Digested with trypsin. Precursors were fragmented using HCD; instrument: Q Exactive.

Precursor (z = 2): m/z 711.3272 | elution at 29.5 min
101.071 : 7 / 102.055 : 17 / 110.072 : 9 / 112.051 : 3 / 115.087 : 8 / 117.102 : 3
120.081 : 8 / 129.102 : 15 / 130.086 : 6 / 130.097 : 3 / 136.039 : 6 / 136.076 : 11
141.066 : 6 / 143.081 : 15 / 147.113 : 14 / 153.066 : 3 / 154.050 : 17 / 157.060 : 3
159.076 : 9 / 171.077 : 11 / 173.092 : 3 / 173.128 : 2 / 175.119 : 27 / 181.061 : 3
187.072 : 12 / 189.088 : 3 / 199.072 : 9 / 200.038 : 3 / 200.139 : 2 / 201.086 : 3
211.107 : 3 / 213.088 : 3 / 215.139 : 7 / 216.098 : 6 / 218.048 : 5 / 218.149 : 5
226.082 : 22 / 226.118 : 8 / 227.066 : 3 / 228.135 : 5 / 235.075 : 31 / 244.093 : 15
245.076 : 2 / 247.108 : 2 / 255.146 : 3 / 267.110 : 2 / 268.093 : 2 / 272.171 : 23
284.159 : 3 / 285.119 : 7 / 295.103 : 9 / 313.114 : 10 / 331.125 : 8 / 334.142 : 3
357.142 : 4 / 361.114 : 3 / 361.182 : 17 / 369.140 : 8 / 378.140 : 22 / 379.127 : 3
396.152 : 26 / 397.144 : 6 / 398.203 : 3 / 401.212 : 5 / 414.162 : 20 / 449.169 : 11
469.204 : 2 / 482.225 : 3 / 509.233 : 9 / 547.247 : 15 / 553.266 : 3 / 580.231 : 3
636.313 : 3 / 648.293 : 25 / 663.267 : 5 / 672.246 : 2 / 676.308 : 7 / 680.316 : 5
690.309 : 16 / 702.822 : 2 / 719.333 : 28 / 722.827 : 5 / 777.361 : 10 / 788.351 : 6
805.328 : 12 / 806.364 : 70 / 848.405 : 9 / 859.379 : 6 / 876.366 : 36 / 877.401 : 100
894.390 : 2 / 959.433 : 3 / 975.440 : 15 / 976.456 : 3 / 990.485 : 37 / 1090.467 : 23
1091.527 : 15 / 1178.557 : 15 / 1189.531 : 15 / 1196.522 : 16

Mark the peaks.
175.119 = y1 +R | 361.182 = y3 +GE | 547.247 = y5 +GE | 648.293 = y6 +T | 719.333 = y7 +A | 806.364 = y8 +S | 877.401 = y9 +A | 990.485 = y10 +L | 1091.527 = y11 +T | 1178.557 = y12 +S | 244.093 = b2 +EN | 331.125 = b3 +S | 788.351 = y8-H2O | 226.082 = b2-H2O | 227.066 = b2-NH3 | 313.114 = b3-H2O | 414.162 = b4-H2O | 102.055 = a1 | 216.098 = a2 | 702.822 = prec-NH3²⁺ | 141.066 = internal AS-H2O | 159.076 = internal AS | 171.077 = internal ST-H2O | 173.092 = internal AT | 187.072 = internal GE | 189.088 = internal ST | 215.139 = internal TL

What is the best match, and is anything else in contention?
ENSTLASATGEGER [99%]

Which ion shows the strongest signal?
The identity of the m/z 877.401 peak is y9: the last 9 residues (ASATGEGER), charge 1+.

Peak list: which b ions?
b2 and b3.